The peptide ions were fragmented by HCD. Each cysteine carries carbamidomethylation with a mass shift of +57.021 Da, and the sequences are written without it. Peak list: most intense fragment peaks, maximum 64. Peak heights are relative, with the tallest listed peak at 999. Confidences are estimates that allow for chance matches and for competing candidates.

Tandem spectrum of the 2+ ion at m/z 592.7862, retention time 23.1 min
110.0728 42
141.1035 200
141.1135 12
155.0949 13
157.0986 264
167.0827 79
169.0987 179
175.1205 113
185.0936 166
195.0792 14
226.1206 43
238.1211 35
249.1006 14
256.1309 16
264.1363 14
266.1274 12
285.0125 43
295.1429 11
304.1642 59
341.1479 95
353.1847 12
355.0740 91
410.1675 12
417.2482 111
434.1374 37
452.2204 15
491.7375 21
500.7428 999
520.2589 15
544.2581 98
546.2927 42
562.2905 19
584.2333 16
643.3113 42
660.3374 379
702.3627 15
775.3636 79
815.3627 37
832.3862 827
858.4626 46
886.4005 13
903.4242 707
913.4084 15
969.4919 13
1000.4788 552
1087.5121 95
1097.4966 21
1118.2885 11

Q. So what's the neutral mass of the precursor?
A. It is 1183.558 Da, since (m/z − 1.00728) × 2 gives that value.

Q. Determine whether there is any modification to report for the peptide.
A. No modifications to list.

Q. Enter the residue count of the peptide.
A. A total of 11 residues.

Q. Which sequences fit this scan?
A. {"PSPAGDNEIER": "99%"}

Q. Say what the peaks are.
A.
ion	m/z
y9^2	500.7428
y7	832.3862
y8	903.4242
y9	1000.4788
y5	660.3374
a2	157.0986
internal PA-CO	141.1035
internal PA	169.0987
b2	185.0936
y1	175.1205
y3	417.2482
y10^2	544.2581
y10	1087.5121
internal PAGD	341.1479
b2-H2O	167.0827
y6	775.3636
y2	304.1642
internal PAG	226.1206
y5-NH3	643.3113
y4	546.2927
y7-NH3	815.3627
internal SPA-H2O	238.1211
y9-H2O^2	491.7375
internal SPA	256.1309
internal PAGDNE	584.2333
y8^2	452.2204
b3-H2O	264.1363
y8-NH3	886.4005
b4	353.1847

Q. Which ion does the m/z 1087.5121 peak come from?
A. m/z 1087.5121 is due to y10, that is, the last 10 residues (SPAGDNEIER), charge 1+.